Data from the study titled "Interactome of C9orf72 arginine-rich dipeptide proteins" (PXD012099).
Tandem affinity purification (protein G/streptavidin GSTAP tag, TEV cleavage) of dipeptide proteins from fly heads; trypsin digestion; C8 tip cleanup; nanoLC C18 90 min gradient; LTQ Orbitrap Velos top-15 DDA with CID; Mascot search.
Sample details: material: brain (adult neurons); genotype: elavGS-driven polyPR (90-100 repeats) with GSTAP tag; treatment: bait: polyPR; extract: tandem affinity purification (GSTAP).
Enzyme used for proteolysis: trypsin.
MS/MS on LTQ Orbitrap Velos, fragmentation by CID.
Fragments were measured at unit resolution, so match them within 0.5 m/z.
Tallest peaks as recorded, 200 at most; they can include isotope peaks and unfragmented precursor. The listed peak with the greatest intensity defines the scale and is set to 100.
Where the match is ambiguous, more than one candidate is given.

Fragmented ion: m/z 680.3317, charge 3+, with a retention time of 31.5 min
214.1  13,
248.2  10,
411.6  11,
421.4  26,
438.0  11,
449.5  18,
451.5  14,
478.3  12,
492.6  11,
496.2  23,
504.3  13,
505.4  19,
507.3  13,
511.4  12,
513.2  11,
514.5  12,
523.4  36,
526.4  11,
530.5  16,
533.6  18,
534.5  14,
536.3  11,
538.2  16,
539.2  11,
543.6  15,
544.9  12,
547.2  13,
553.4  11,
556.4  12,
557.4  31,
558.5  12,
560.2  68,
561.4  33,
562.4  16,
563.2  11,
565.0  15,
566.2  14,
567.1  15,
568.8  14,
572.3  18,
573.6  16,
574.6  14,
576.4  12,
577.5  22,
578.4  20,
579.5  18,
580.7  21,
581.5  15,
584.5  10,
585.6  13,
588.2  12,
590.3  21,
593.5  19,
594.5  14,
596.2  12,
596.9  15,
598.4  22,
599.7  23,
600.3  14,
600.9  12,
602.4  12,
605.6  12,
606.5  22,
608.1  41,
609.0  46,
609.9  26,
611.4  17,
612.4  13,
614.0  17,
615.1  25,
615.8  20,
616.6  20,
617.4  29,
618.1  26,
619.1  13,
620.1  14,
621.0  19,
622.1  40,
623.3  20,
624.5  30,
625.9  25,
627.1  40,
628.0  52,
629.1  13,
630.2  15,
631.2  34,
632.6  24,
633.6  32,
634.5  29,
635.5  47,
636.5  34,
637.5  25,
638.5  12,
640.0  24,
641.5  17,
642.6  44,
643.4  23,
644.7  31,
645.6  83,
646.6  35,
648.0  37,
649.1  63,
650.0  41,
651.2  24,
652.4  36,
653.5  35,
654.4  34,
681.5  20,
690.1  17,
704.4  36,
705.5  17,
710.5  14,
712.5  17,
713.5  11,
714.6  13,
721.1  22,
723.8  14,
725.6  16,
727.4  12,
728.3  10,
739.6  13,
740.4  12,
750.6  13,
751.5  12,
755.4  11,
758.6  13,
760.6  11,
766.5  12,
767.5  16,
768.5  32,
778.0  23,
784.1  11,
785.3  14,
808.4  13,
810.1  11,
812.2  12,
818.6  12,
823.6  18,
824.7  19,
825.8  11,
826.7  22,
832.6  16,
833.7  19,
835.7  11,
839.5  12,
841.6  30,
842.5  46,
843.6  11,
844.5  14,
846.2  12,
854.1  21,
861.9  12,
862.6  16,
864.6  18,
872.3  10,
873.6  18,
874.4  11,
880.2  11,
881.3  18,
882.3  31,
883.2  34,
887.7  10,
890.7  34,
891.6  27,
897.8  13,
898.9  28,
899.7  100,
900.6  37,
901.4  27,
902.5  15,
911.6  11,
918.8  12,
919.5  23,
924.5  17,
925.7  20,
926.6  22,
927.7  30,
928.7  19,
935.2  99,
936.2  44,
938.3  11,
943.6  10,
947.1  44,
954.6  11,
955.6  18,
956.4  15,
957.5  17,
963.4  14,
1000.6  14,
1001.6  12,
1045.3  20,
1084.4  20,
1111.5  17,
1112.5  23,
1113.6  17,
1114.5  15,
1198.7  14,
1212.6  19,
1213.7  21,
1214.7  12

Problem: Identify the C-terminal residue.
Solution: Lysine, symbol K.

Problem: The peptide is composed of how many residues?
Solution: Length: 17 residues.

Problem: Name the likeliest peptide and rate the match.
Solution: [+57.0215]-LADELRAEQDHAQTQEK (very likely, 85%)

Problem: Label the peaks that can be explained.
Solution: 704.4 is y6; 1084.4 is y9; 721.1 is y12++; 899.7 is y15++; 935.2 is y16++; 755.4 is b6; 955.6 is b8; 818.6 is b14++; 882.3 is b15++; 947.1 is b16++; 841.6 is y7 or y14++; 705.5 is y6 isotope

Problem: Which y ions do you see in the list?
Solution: y6, y9, y12, y15 and y16.